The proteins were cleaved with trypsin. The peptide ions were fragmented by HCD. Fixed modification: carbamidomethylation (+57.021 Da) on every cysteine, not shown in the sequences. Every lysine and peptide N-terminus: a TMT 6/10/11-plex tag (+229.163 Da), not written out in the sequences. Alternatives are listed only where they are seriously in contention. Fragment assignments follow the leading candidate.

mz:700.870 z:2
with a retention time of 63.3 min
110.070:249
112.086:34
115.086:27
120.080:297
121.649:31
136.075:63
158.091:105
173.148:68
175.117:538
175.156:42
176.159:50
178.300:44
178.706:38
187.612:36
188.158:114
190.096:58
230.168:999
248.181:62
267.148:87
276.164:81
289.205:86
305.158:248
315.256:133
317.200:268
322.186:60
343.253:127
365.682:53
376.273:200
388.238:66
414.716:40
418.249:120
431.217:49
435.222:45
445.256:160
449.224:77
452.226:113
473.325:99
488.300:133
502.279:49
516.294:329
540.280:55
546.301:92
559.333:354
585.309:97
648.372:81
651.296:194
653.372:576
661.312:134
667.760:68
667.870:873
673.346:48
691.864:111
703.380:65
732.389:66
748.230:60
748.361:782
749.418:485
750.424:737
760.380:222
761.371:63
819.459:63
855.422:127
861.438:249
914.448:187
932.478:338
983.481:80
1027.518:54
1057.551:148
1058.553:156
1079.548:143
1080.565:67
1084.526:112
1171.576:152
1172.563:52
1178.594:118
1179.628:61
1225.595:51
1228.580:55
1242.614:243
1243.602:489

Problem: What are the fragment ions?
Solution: 175.117 y1 | 322.186 y2 | 540.280 y4 | 653.372 y5 | 855.422 y7 | 983.481 y8 | 1084.526 y9 | 317.200 b1 | 418.249 b2 | 546.301 b3 | 748.361 b5 | 861.438 b6 | 932.478 b7 | 1079.548 b8 | 158.091 y1-17 | 305.158 y2-17 | 452.226 y3-17 | 289.205 a1 | 691.864 precursor-18^2 | 112.086 imm. R-17 | 120.080 imm. F | 230.168 whole tag

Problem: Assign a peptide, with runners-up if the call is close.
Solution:
* STQSDLAFFR (confident)

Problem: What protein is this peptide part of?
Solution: 52 kDa repressor of the inhibitor of the protein kinase (THAP12, O43422, Homo sapiens), residues 14 to 23 (not unique: other genes encoding it, 1).